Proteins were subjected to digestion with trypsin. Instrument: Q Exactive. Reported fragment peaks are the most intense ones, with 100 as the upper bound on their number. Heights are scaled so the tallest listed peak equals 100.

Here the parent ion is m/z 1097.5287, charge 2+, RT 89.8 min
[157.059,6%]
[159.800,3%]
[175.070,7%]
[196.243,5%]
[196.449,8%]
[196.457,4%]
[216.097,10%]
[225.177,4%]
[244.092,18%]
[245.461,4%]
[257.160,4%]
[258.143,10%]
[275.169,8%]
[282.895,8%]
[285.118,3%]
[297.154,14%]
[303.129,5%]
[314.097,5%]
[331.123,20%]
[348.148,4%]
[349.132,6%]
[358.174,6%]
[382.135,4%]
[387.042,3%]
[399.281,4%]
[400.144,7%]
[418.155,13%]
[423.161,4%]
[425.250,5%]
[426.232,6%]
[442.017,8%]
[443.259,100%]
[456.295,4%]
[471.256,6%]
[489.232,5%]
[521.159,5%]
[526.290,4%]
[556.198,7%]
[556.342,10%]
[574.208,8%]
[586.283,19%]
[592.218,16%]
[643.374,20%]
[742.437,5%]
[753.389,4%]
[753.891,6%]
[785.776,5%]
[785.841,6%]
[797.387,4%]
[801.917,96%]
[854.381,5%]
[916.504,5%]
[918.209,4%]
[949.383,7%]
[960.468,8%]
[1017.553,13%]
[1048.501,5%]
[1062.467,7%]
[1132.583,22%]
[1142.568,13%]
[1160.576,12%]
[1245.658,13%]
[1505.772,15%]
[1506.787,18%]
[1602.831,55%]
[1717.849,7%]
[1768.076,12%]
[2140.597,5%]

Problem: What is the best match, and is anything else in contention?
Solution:
1) SSSSQDPPYLDTSSVSLPAQK [0.99]

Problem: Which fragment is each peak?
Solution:
mz,ion
275.17,y2+
443.26,y4+
556.34,y5+
643.37,y6+
742.44,y7+
916.50,y9+
1017.55,y10+
1132.58,y11+
1245.66,y12+
1505.77,y14+
753.39,y14++
1602.83,y15+
801.92,y15++
1717.85,y16+
175.07,b2+
349.13,b4+
592.22,b6+
949.38,b9+
1062.47,b10+
257.16,y2-H2O+
258.14,y2-NH3+
425.25,y4-H2O+
426.23,y4-NH3+
157.06,b2-H2O+
244.09,b3-H2O+
331.12,b4-H2O+
574.21,b6-H2O+
216.10,int. SQ
285.12,int. SSQ-H2O
297.15,int. PAQ
303.13,int. SSQ
358.17,int. PPY
418.16,int. SSQD
471.26,int. PPYL
489.23,int. PYLD
586.28,int. PPYLD
753.89,y14++ M+1
1506.79,y14+ M+1